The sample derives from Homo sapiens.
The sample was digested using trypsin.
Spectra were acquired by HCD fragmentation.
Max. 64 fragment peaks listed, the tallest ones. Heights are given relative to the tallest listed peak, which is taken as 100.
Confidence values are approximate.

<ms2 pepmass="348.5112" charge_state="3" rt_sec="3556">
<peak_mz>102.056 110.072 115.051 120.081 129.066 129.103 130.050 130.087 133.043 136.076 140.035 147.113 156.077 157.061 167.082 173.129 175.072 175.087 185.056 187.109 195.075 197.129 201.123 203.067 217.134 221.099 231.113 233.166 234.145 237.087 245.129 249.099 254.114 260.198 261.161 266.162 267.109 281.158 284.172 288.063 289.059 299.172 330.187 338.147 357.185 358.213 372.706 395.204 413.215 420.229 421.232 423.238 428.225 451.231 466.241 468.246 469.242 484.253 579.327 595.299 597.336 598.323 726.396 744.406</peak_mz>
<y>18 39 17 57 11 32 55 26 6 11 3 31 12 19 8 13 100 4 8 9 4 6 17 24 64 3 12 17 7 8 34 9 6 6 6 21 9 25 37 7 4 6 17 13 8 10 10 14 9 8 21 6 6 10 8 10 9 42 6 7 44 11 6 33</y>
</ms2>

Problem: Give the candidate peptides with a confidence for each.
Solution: DSPFLAEHK - 99%

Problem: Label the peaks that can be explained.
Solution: 102.056 (imm. E), 110.072 (imm. H), 120.081 (imm. F), 129.103 (y1-H2O+), 130.087 (y1-NH3+), 147.113 (y1+), 175.072 (a2+), 185.056 (b2-H2O+), 203.067 (b2+), 217.134 (int. PF-CO), 233.166 (int. FL-CO), 245.129 (int. PF), 249.099 (int. EH-H2O), 261.161 (int. FL), 266.162 (y2-H2O+), 267.109 (int. EH), 281.158 (y7+++), 284.172 (y2+), 299.172 (y5++), 338.147 (int. AEH), 358.213 (int. PFL), 372.706 (y6++), 395.204 (y3-H2O+), 413.215 (y3+), 421.232 (y7++), 451.231 (int. LAEH), 466.241 (y4-H2O+), 484.253 (y4+), 579.327 (y5-H2O+), 597.336 (y5+), 726.396 (y6-H2O+), 744.406 (y6+)